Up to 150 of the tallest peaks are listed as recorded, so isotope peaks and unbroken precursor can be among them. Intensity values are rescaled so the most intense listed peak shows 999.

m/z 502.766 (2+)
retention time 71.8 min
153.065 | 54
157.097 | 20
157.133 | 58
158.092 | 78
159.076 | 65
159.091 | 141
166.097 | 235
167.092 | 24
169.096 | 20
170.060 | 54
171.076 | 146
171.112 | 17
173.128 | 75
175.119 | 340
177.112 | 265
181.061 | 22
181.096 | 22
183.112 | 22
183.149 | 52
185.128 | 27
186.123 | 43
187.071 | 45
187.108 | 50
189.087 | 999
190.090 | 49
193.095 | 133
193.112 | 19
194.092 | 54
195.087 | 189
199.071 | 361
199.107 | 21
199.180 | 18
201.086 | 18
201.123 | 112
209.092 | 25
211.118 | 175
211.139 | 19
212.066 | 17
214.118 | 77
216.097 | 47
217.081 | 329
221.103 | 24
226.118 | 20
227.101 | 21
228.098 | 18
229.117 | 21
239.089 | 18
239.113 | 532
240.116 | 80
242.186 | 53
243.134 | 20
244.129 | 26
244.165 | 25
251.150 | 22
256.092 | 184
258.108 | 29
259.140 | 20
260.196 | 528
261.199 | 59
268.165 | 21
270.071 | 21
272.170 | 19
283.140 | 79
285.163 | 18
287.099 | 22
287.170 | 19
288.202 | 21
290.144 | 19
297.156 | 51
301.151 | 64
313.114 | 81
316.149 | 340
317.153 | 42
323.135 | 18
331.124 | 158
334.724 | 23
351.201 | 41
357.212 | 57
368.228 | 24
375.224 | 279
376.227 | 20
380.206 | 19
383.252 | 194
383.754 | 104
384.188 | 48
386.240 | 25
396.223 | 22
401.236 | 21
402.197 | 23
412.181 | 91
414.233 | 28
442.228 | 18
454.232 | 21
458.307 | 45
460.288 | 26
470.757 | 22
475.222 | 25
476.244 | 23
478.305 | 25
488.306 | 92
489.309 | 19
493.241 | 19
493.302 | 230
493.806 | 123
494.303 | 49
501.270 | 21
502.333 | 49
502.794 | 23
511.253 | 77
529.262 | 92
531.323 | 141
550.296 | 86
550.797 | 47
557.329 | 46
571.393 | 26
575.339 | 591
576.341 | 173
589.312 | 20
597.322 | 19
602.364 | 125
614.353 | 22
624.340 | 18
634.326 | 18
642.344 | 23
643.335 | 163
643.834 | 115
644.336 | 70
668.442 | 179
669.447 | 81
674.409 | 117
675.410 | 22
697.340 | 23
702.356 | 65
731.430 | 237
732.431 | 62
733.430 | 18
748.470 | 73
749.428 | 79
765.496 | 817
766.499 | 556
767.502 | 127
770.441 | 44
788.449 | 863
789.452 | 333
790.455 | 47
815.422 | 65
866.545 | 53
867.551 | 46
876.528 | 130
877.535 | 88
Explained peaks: y2 (260.196), y3 (375.224), y4 (488.306), y5 (575.339), y6 (674.409), y7 (731.430), y8 (788.449), b2 (217.081), b4 (331.124), y2-H2O (242.186), y3-H2O (357.212), y5-H2O (557.329), y8-H2O (770.441), b2-H2O (199.071), b3-H2O (256.092), b4-H2O (313.114), b5-H2O (412.181), a2 (189.087), internal GV (157.097), internal TG (159.076), internal VS-H2O (169.096), internal SL-CO (173.128), internal SL-H2O (183.112), internal VS (187.108), internal SL (201.123), internal GGV (214.118), internal TGG (216.097), internal GVS-H2O (226.118), internal LD (229.117), internal GVS (244.129), internal GGVS (301.151), internal SLD (316.149), a2 M+1 (190.090), y2 M+1 (261.199), internal SLD M+1 (317.153), y3 M+1 (376.227), y4 M+1 (489.309), y5 M+1 (576.341), y6 M+1 (675.410), y7 M+1 (732.431), y7 M+2 (733.430), y8 M+1 (789.452), y8 M+2 (790.455)
First choice: DTGGVSLDLK
Confidence in the match: 99%
Modifications: none
Chemical formula: C42H73N11O17
Calculated monoisotopic mass: 1003.5186 Da
Matched intensity: 46%
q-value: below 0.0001
From protein: Uncharacterized protein (SPO1254, Q5LU06)
Residues: 165-174
Neutral mass: 1003.517 Da
Residues whose order the peaks leave open: D1-T2, L9-K10
Probable co-eluting peptide: HTPPLGLLR (2+), giving y1 (175.119), b2 (239.113), y2 (288.202), y4 (458.307), y5 (571.393), y6 (668.442), y7 (765.496), y8 (866.545)

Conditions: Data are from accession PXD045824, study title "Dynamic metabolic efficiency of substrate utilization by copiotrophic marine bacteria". Organisms in this study: Alteromonas macleodii and Ruegeria pomeroyi DSS-3. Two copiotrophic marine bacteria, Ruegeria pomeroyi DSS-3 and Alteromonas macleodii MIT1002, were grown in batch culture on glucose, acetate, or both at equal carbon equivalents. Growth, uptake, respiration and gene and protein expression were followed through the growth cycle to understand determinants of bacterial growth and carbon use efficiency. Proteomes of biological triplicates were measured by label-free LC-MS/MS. The sample: strain: DSS-3; material: cells; medium: acetate. Digestion enzyme: trypsin. The instrument was Orbitrap Fusion.